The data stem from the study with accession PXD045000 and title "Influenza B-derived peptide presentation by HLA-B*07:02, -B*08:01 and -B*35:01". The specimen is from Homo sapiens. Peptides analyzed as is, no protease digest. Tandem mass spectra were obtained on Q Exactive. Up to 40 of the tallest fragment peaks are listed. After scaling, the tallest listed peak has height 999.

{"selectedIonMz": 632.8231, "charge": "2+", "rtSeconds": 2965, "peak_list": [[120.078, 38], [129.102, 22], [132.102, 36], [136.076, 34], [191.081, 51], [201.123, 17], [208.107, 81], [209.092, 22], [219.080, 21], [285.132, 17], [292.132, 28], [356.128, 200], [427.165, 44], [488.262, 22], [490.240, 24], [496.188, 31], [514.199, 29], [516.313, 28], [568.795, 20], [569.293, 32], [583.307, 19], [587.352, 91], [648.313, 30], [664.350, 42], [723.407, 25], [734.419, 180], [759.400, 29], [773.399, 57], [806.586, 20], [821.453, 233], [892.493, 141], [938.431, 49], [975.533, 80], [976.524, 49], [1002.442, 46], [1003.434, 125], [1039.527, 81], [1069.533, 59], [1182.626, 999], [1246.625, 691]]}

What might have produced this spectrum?
QPM[Oxidation]ASFARDLL
Assignment confidence: 0.99

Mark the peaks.
821.453: y7, 356.128: b3-NH3, 734.419: y6, 892.493: y8, 1003.434: b9-NH3, 587.352: y5, 208.107: b2-H2O, 1039.527: y9, 975.533: y9-CH4SO, 1002.442: b9-H2O, 427.165: b4-NH3, 120.078: immonium F, 132.102: y1, 514.199: b5-NH3, 516.313: y4, 490.240: internal-FARD, 209.092: b2-NH3, 568.795: y10++

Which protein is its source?
Transcription elongation factor SPT6 (SUPT6H, Q7KZ85), residues 1417 to 1427.

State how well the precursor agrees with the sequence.
Expected m/z 632.8214; deviation +2.8 ppm.

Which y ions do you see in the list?
y1, y4, y5, y6, y7, y8, y9 and y10.